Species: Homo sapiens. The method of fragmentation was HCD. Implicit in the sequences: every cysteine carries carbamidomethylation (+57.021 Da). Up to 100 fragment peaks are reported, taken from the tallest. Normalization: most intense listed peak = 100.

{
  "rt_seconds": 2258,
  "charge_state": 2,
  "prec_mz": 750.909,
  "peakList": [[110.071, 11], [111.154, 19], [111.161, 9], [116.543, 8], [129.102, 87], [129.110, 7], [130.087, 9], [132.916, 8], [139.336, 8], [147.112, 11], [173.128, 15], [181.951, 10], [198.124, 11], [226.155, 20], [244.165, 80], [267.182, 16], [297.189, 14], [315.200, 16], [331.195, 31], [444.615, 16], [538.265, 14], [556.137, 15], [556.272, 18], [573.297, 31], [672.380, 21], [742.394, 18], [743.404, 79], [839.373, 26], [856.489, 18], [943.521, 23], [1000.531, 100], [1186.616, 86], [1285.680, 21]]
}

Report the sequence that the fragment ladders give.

Precursor at m/z 750.909 and 2+, hence neutral mass 1499.803 Da.

The y ions, taken from the C-terminus, build up from water plus a proton (19.018):
y1 147.112: +128.094 = K
y2 244.165: +97.053 = P
y3 331.195: +87.030 = S
y5 573.297: +242.102 = a gap consistent with N + Q
y6 672.380: +99.083 = V
y7 743.404: +71.024 = A
y8 856.489: +113.085 = L/I
y9 943.521: +87.032 = S
y10 1000.531: +57.010 = G
y11 1186.616: +186.085 = W
y12 1285.680: +99.064 = V
Last y ion to MH+: 215.13 = a gap consistent with K + S

What the steps support is <gap 215.13>VWGSLAV<gap 242.102>SPK; they leave the rest open. L = Leu or Ile.

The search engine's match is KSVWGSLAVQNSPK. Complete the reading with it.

215.13 Da is KS, whose residues add up to 215.127.
242.102 Da is QN, whose residues add up to 242.102.
The peptide's calculated mass is 1499.810 Da.

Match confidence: 0.99
Peak labels: [(147.112, "y1"), (244.165, "y2"), (331.195, "y3"), (573.297, "y5"), (672.380, "y6"), (743.404, "y7"), (856.489, "y8"), (943.521, "y9"), (1000.531, "y10"), (1186.616, "y11"), (1285.680, "y12"), (315.200, "b3"), (129.102, "y1-H2O"), (130.087, "y1-NH3"), (226.155, "y2-H2O"), (556.272, "y5-NH3"), (198.124, "b2-H2O"), (297.189, "b3-H2O"), (742.394, "prec-NH3²⁺")]